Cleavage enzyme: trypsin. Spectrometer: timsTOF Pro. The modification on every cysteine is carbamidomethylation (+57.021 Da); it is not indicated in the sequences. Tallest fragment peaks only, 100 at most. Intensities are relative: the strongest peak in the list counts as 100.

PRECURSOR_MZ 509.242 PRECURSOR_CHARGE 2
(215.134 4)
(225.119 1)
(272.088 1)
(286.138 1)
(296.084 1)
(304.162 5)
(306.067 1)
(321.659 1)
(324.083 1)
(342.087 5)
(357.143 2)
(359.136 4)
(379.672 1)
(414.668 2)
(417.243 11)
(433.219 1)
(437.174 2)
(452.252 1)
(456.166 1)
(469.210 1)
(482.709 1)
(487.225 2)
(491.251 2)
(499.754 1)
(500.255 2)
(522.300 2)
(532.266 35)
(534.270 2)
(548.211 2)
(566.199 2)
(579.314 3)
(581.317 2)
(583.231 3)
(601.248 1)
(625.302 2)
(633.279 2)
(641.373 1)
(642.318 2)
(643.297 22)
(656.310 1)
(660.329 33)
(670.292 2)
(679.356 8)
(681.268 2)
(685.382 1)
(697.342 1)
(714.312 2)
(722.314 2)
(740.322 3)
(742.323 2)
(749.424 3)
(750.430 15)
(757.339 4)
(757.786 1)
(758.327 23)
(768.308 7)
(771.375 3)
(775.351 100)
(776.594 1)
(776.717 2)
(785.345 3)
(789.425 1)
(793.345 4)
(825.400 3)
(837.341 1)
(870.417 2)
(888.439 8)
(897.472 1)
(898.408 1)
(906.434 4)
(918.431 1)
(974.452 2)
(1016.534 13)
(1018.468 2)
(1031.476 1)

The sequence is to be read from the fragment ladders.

From precursor m/z 509.242 and charge 2+, the neutral mass comes to 1016.469 Da.

y ladder, starting at 19.018 for water plus a proton, read from the C-terminus:
y2 304.162: +285.144 = a gap (could be E + R, or V + W, in either order)
y3 417.243: +113.081 = L/I
y4 532.266: +115.023 = D
y5 660.329: +128.063 = Q
y6 775.351: +115.022 = D
y7 888.439: +113.088 = L/I
The gap from the last y ion to the whole peptide (MH+) is 129.04, which corresponds to E

Putting the steps together: ELDQDL[gap 285.144]. This is not a full sequence. Each L may be isoleucine.

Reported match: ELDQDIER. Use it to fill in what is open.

ER accounts for the 285.144 gap (calc. 285.144).
Total: 1016.477 Da calculated, 1016.469 Da from the precursor.

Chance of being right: 0.99
Peaks accounted for:
ion	m/z
b2-H2O	225.119
y2	304.162
y5-H2O++	321.659
y6-NH3++	379.672
y3	417.243
y4	532.266
b5-H2O	583.231
b5	601.248
y5-H2O	642.318
y5-NH3	643.297
y5	660.329
y6-H2O	757.339
y6-NH3	758.327
y6	775.351
y7-H2O	870.417
y7	888.439